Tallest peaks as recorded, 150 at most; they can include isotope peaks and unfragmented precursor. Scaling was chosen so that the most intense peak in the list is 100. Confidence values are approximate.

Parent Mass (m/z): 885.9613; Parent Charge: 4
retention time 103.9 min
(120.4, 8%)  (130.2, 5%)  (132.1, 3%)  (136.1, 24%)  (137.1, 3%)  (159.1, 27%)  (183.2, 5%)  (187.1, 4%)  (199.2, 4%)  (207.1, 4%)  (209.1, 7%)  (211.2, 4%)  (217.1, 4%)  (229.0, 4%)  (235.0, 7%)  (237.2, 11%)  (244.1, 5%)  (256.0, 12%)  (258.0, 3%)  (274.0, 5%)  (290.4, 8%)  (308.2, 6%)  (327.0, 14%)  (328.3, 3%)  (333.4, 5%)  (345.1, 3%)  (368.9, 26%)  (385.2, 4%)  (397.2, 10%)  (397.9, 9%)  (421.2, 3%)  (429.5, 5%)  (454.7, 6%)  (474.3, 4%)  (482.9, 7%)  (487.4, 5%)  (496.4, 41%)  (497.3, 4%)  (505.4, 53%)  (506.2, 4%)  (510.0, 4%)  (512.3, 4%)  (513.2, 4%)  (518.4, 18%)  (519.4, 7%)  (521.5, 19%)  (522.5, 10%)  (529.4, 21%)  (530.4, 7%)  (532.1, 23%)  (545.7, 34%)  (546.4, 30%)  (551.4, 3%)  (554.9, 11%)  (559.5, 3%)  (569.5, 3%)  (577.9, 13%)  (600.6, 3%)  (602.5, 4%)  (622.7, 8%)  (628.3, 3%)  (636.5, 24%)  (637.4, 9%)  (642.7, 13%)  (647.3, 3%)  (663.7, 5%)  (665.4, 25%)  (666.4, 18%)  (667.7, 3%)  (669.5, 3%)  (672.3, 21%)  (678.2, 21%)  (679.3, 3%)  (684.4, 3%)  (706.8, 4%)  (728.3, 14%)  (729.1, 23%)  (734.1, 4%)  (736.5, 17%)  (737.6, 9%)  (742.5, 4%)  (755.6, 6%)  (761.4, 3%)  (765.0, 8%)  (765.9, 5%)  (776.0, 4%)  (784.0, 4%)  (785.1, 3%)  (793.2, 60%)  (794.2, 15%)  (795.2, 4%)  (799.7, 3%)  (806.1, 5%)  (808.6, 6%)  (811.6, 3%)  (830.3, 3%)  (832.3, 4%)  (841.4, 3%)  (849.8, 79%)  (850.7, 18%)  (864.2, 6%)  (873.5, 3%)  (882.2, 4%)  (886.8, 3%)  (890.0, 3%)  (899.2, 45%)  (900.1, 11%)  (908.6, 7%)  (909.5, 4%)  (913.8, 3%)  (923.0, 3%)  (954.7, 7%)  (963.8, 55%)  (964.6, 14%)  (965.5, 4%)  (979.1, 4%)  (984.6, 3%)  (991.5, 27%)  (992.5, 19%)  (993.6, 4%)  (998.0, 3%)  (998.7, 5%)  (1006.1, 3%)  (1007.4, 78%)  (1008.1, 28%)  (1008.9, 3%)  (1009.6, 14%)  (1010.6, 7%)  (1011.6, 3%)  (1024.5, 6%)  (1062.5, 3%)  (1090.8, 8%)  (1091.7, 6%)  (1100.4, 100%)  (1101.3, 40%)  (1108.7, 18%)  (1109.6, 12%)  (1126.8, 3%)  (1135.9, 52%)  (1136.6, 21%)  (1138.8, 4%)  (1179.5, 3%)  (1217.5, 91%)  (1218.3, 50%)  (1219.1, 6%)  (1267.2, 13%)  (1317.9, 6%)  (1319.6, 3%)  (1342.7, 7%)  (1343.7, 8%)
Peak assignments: y5 at 529.4, y10²⁺ at 521.5, y11²⁺ at 577.9, y13²⁺ at 678.2, y16²⁺ at 849.8, y17²⁺ at 899.2, y18²⁺ at 963.8, y19²⁺ at 1007.4, y20²⁺ at 1100.4, y21²⁺ at 1135.9, y22²⁺ at 1217.5, b2 at 237.2, b3 at 308.2, b5 at 518.4, b6 at 665.4, b7 at 736.5, b7²⁺ at 368.9, b8²⁺ at 397.2, b9 at 908.6, b10 at 1009.6, b10²⁺ at 505.4, b11 at 1108.7, b11²⁺ at 554.9, b12²⁺ at 636.5, b13 at 1342.7, b14²⁺ at 765.0, y11-H2O at 1136.6, b10-H2O at 991.5, y12²⁺ or y18³⁺ at 642.7, y15²⁺ or b8 at 793.2, Imm-Y at 136.1, Imm-W at 159.1, b5 iso1 at 519.4, y5 iso1 at 530.4, b7 iso1 at 737.6, b9 iso1 at 909.5, b10-H2O iso1 at 992.5, b10 iso1 at 1010.6, b11 iso1 at 1109.6
ID: HVAPLFAGDTVYAWSEVLETAELPGRSDIGALR
Assignment confidence: confident, 99%
Could also be: -
Modifications: none
Formula: C160H246N42O49
Precursor error: +3.2 ppm
Explained intensity: 56%
Observed mass: 3539.816 Da

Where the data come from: Species sampled: Methylorubrum extorquens PA1. Conditions of this sample: strain: PA1; material: bacterial cells. Digestion protease: trypsin. Fragment spectra were generated by HCD and measured on Orbitrap Fusion. The fragment scans are low resolution (about ±0.5 m/z).